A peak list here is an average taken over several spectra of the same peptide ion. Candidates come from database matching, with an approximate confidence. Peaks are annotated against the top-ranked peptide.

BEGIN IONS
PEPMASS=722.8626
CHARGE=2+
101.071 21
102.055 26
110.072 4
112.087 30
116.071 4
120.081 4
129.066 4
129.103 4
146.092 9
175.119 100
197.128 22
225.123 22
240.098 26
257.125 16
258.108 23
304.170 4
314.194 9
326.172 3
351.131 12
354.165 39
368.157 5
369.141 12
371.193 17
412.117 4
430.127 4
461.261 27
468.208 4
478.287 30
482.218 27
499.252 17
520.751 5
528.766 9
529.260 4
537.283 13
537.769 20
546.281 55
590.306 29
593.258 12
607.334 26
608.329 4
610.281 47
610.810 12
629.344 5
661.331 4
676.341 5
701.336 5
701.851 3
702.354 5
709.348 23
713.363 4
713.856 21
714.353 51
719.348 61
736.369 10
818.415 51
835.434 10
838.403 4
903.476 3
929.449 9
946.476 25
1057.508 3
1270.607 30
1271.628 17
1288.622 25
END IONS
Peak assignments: 101.071 -> immonium Q; 102.055 -> immonium E; 112.087 -> immonium R-NH3; 120.081 -> immonium F; 175.119 -> y1; 197.128 -> a2; 225.123 -> b2; 240.098 -> internal EQ-H2O; 257.125 -> internal QQ; 258.108 -> internal EQ; 314.194 -> y2-NH3; 326.172 -> a3; 354.165 -> b3; 371.193 -> internal LEQ; 461.261 -> y3-NH3; 478.287 -> y3; 482.218 -> b4; 499.252 -> internal LEQQ; 537.283 -> y8-H2O 2+; 537.769 -> y8-NH3 2+; 546.281 -> y8 2+; 590.306 -> y4-NH3; 593.258 -> b5-NH3; 607.334 -> y4; 608.329 -> y4 iso1; 610.281 -> b5; 610.810 -> y9 2+; 709.348 -> b6; 713.856 -> prec-H2O 2+; 714.353 -> prec-NH3 2+; 719.348 -> y5-NH3; 736.369 -> y5; 818.415 -> y6-NH3; 835.434 -> y6; 838.403 -> b7; 946.476 -> y7-NH3; 1270.607 -> b10; 1271.628 -> b10 iso1
Match: Q(pyro)LEQQVEEFRR
How sure: confident
Mods: cyclisation to pyroglutamate on Q1; Calculated monoisotopic mass: 1443.7106 Da; Matched intensity: 86%; Bond coverage: 8 of 10; Organism: Mus musculus; Residues the ladder does not order: Q1-L2, F9-R10

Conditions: Sampled organism(s): Mus musculus. Fragmentation was carried out by HCD.